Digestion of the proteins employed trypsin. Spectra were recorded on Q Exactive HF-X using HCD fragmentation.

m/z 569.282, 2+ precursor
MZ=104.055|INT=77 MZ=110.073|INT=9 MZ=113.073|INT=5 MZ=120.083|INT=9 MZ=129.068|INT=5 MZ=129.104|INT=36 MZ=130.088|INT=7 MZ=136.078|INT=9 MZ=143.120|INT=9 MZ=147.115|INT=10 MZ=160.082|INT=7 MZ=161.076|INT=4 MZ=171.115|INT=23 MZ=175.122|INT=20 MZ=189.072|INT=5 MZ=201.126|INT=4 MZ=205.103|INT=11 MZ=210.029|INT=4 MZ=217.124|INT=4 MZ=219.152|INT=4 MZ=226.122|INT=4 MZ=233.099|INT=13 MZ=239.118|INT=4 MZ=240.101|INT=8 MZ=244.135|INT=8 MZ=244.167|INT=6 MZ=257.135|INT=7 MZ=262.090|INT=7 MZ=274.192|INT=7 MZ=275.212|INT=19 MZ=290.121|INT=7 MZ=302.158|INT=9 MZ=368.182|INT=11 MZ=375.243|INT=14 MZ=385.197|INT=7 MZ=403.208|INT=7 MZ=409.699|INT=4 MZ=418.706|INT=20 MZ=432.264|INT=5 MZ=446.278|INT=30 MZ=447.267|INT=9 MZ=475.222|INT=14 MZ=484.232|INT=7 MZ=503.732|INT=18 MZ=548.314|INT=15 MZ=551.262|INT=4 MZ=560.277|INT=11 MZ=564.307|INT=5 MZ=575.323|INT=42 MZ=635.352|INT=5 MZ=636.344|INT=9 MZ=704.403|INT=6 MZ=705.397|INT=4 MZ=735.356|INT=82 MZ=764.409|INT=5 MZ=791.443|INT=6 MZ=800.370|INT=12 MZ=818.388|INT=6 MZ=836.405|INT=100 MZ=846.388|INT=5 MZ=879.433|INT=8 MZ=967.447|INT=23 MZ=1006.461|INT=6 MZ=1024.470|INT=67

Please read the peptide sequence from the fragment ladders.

The precursor, m/z 569.282 with charge state 2+, has neutral mass 1136.549 Da.

y series, read from the C-terminus, beginning at water plus a proton (19.018):
y1 175.122: +156.104 = R
y2 274.192: +99.070 = V
y3 375.243: +101.051 = T
y4 446.278: +71.035 = A
y5 575.323: +129.045 = E
y6 735.356: +160.033 = C(+57.02)
y7 836.405: +101.049 = T
y8 967.447: +131.042 = M
y9 1024.470: +57.023 = G
Step from the last y ion to MH+: 113.09 = L/I

b ladder, starting at 1.007 for a proton, read from the N-terminus:
b2 171.115: +170.108 = a gap that may be A + V, or G + L/I (this step gives no order)
b3 302.158: +131.043 = M
b4 403.208: +101.050 = T

matched_peptide = LGMTC(+57.02)EATVR; calculated_mass = 1136.532 Da. The mass differences alone cannot distinguish L from I.

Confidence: 0.99
Labelled peaks:
104.055,imm(M)
143.120,a2
161.076,internal-GM-CO
171.115,b2
175.122,y1
189.072,internal-GM
201.126,internal-TV
205.103,internal-MT-CO
233.099,internal-MT
262.090,internal-TC(+57.02)
274.192,y2
290.121,internal-GMT
302.158,b3
368.182,y6++
375.243,y3
385.197,b4-H2O
403.208,b4
409.699,y7-H2O++
418.706,y7++
446.278,y4
475.222,y8-H2O++
484.232,y8++
503.732,y9-H2O++
560.277,precursor-H2O++
575.323,y5
735.356,y6
818.388,y7-H2O
836.405,y7
967.447,y8
1006.461,y9-H2O
1024.470,y9